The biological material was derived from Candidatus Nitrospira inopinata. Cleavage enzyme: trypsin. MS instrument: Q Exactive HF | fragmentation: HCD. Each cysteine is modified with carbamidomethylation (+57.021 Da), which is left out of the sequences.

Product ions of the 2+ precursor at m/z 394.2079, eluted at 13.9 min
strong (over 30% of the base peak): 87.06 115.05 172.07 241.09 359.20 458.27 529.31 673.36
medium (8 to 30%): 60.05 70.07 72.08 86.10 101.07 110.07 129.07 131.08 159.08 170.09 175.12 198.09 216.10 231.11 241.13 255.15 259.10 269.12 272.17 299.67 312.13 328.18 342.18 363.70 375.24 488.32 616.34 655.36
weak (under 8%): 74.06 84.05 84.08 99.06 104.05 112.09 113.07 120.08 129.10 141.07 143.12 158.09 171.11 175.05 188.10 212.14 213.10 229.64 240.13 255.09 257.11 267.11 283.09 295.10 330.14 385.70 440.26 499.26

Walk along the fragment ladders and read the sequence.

The neutral mass calculated from the precursor m/z 394.2079 and charge 2+ is 786.401 Da.

From a start of water plus a proton (19.018), the y ions read from the C-terminal end:
y1 175.12: +156.10 = R
y2 272.17: +97.05 = P
y3 359.20: +87.03 = S
y4 458.27: +99.07 = V
y5 529.31: +71.04 = A
y6 616.34: +87.03 = S
y7 673.36: +57.02 = G
Remainder from the last y ion to MH+: 114.05 = maybe N, or G + G

The b ladder begins at 1.007 (a proton) and is read from the N-terminus:
b(n) 115.05: +114.04 = maybe N, or G + G
b(n) 172.07: +57.02 = G
b(n) 259.10: +87.03 = S
b(n) 330.14: +71.04 = A

Together the steps give (114.04 Da)GSAVSPR, with each open stretch written as its mass.

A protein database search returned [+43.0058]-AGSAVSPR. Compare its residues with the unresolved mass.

The gap of 114.04 is [+43.0058]-A, calculated 114.043.
Peptide mass: 786.398 Da (calculated).

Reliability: 90%
Labelled peaks: immonium S = 60.05 | immonium P = 70.07 | immonium V = 72.08 | a1 = 87.06 | immonium R-17 = 112.09 | b1 = 115.05 | internal-SA-28 = 131.08 | internal-SA-18 = 141.07 | internal-AV-28 = 143.12 | y1-17 = 158.09 | internal-SA = 159.08 | internal-AV = 171.11 | b2 = 172.07 | y1 = 175.12 | internal-GSA-18 = 198.09 | internal-GSA = 216.10 | y4(2+) = 229.64 | a3 = 231.11 | b3-18 = 241.09 | y2-17 = 255.15 | b3 = 259.10 | y2 = 272.17 | y6-18(2+) = 299.67 | b4-18 = 312.13 | y7-18(2+) = 328.18 | b4 = 330.14 | y3-17 = 342.18 | y3 = 359.20 | y4-18 = 440.26 | y4 = 458.27 | y5 = 529.31 | y6 = 616.34 | y7-18 = 655.36 | y7 = 673.36